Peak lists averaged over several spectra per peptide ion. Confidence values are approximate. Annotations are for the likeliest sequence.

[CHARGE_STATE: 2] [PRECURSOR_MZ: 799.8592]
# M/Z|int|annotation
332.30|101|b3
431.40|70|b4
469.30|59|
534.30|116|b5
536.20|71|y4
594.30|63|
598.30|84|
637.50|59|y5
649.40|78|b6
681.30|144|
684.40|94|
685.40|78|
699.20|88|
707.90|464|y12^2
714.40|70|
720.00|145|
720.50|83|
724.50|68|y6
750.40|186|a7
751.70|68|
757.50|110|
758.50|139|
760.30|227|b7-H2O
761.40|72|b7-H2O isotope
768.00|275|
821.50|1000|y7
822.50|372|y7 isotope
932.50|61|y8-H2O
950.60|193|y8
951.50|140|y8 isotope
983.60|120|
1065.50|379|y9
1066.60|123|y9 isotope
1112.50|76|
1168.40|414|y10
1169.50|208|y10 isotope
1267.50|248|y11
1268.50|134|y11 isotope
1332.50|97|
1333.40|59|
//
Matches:
- AIM(ox)VCDEPSTM(ox)ELK (confidence 99%)
PTMs: oxidation on M3 and oxidation on M11 | Calculated monoisotopic mass: 1597.7038 Da | Share of listed intensity explained: 72% | Cleavages seen: 9 of 13 | Taxon: Escherichia coli | Residues whose order the peaks leave open: A1-I2, M11-K14

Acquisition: The sample was sourced from Escherichia coli. Ion dissociation was performed by CID. MS2 resolution: low (0.5 m/z tolerance).